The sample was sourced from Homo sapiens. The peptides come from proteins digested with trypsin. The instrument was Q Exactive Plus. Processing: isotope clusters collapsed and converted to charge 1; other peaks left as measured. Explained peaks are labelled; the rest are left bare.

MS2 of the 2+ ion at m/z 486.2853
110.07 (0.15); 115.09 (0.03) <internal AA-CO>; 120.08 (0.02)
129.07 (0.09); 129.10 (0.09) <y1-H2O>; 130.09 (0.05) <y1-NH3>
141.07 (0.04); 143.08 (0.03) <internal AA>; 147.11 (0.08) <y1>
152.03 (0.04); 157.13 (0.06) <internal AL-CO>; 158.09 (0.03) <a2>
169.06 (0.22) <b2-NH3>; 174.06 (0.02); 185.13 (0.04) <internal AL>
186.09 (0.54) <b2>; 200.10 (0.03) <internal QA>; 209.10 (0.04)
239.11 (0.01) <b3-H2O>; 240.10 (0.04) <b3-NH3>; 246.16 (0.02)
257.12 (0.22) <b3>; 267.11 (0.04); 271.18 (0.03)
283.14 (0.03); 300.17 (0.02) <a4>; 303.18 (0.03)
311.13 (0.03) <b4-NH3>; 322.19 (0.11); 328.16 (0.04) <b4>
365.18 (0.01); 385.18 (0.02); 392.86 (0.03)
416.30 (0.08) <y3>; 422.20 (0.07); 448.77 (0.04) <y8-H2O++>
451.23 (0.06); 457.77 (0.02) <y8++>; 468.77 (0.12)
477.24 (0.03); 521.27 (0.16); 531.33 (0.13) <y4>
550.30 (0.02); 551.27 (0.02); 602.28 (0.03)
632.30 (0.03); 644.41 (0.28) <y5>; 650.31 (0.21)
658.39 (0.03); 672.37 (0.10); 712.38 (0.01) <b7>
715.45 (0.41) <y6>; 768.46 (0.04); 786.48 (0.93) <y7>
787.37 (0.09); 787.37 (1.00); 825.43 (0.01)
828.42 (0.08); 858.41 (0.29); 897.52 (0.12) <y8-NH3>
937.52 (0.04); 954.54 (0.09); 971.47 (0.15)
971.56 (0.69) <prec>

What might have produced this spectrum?
GQAALDRLK
ID confidence: 99%
Other candidates: none in contention

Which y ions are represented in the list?
y1, y3, y4, y5, y6, y7 and y8.